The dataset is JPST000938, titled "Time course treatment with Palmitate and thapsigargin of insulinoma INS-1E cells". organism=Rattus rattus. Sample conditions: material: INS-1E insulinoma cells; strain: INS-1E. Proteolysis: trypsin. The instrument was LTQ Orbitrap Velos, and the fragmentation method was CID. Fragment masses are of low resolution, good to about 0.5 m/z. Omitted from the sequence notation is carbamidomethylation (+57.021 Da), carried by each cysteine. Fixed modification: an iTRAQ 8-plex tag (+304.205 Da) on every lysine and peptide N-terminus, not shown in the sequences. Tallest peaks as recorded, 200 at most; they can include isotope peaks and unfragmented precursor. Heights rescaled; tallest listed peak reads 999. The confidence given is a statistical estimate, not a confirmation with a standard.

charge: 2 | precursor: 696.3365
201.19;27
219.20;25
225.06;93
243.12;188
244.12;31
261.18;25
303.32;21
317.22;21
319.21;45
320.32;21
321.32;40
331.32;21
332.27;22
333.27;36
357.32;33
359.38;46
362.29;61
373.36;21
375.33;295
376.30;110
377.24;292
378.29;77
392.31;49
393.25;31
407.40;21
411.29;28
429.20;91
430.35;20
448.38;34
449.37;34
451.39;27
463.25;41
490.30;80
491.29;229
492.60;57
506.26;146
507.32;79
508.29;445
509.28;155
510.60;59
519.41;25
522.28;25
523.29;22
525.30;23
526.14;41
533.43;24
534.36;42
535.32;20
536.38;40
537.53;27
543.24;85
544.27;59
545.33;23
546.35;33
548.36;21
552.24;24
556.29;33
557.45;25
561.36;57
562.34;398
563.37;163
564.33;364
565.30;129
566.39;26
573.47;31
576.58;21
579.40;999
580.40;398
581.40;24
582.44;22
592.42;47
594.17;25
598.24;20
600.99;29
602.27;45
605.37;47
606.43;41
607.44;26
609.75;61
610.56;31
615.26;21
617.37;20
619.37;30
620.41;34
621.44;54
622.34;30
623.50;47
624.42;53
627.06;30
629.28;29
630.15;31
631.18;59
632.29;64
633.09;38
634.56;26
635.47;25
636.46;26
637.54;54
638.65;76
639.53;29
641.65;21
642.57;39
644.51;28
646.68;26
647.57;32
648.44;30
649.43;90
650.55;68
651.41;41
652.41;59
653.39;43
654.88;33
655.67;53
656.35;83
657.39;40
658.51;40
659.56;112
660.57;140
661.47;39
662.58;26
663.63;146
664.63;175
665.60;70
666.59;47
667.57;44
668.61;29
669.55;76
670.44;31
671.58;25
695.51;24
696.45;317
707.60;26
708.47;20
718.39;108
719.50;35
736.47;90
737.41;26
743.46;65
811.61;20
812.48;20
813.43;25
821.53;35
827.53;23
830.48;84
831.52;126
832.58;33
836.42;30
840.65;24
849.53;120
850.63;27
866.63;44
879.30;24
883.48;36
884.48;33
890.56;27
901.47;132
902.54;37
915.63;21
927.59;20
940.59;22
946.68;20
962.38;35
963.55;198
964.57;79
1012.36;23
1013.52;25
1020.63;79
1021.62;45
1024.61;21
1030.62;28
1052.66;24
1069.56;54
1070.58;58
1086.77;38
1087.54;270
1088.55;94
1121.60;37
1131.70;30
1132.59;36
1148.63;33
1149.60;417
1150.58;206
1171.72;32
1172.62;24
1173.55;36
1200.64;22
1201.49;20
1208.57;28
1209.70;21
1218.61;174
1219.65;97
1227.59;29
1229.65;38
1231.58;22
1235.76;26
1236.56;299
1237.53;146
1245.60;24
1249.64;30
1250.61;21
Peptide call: GEASSLNGESH, 99%
Modified residues: only the fixed ones
Elemental formula: C49[13C]7H90N17[15N]O23
Monoisotopic mass: 1390.6631 Da
Mass error: -3.4 ppm
Share of listed intensity explained: 30%
Neutral mass: 1390.658 Da
Order taken from the database: none
Annotated peaks:
225.06: y2-H2O
243.12: y2
362.29: b1
429.20: y4
430.35: y4 13C
491.29: b2
534.36: a3
543.24: y5
562.34: b3
563.37: b3 13C
649.43: b4
656.35: y6
657.39: y6 13C
718.39: b5-H2O
719.50: b5-H2O 13C
736.47: b5
737.41: b5 13C
830.48: y8
831.52: b6-H2O
832.58: b6-H2O 13C
849.53: b6
850.63: b6 13C
901.47: y9
902.54: y9 13C
963.55: b7
964.57: b7 13C
1020.63: b8
1021.62: b8 13C
1132.59: b9-NH3
1149.60: b9
1150.58: b9 13C
1218.61: b10-H2O
1219.65: b10-H2O 13C
1236.56: b10
1237.53: b10 13C